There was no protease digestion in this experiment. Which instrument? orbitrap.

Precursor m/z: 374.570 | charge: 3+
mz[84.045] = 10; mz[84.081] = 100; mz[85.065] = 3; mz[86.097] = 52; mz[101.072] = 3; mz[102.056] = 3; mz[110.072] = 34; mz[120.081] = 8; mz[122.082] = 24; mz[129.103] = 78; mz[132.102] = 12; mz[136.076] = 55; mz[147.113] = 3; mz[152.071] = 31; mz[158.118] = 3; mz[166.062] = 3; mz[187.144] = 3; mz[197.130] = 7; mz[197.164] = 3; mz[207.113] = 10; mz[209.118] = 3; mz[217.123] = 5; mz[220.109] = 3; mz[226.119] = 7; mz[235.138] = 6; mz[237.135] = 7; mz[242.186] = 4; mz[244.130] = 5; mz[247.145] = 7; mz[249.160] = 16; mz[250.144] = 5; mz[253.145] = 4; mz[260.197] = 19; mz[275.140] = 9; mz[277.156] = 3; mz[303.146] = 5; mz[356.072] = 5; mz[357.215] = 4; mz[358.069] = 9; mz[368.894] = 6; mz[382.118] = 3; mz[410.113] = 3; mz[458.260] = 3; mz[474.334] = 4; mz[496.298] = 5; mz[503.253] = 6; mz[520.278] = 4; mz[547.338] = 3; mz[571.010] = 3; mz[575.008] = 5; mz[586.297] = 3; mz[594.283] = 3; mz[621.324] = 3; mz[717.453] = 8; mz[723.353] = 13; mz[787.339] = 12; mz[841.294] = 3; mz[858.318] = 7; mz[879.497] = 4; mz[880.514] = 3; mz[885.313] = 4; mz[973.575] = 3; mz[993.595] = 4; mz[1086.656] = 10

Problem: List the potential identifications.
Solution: KYLSEKLKL (prob. 0.99)

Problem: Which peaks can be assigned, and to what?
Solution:
mz,ion
84.045,E-H2O immonium
84.081,K-NH3 immonium
86.097,L/I immonium
102.056,E immonium
132.102,y(1)
136.076,Y immonium
187.144,y(3)²⁺
242.186,y(2)-H2O
260.197,y(2)
275.140,b(2)-NH3
368.894,precursor-NH3³⁺
458.260,internal LSEK
621.324,b(5)
717.453,y(6)
973.575,b(8)-NH3
993.595,y(8)